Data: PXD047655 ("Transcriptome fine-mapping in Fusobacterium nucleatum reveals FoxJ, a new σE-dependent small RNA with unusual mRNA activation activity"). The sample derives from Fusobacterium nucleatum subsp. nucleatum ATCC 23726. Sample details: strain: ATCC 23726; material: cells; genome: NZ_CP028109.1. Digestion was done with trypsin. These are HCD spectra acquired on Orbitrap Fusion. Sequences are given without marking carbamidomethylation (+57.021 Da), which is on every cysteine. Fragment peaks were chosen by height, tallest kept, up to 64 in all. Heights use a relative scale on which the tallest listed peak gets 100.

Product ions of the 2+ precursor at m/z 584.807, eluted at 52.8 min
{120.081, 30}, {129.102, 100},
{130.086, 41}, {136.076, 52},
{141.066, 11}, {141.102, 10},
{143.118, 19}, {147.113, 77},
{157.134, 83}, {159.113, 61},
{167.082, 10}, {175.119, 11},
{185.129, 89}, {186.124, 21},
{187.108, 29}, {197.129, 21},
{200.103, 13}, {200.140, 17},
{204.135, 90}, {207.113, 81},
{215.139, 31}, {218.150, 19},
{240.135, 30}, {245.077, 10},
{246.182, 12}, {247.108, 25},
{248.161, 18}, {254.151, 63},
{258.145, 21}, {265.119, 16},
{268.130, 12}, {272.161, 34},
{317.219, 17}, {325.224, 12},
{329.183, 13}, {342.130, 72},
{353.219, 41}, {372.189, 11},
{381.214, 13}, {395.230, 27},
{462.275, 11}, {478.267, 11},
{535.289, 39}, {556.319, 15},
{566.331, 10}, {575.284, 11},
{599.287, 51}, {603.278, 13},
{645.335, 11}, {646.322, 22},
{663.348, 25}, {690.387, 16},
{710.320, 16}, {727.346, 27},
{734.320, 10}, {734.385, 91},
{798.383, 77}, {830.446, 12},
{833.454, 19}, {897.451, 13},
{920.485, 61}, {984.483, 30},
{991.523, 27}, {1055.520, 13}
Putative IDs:
- IASVAQGM[Oxidation]FTK	0.99
Mods: oxidation on M8 | Monoisotopic mass: 1167.5958 Da | Matched intensity: 59% | Bond coverage: 9 of 10 | Observed mass: 1167.599 Da | Order not fixed by the main ion series: G7-M8
Peaks accounted for: [(120.081, "Imm-F"), (129.102, "y1-H2O"), (130.086, "y1-NH3"), (147.113, "y1"), (157.134, "a2"), (185.129, "b2"), (240.135, "ASV-H2O internal"), (248.161, "y2"), (254.151, "b3-H2O"), (258.145, "ASV internal"), (272.161, "b3"), (329.183, "ASVA internal"), (353.219, "b4-H2O"), (395.230, "y3"), (478.267, "y4-CH4SO"), (535.289, "y5-CH4SO"), (599.287, "y5"), (663.348, "y6-CH4SO"), (710.320, "y6-NH3"), (727.346, "y6"), (734.385, "y7-CH4SO"), (798.383, "y7"), (833.454, "y8-CH4SO"), (897.451, "y8"), (920.485, "y9-CH4SO"), (984.483, "y9"), (991.523, "y10-CH4SO"), (1055.520, "y10")]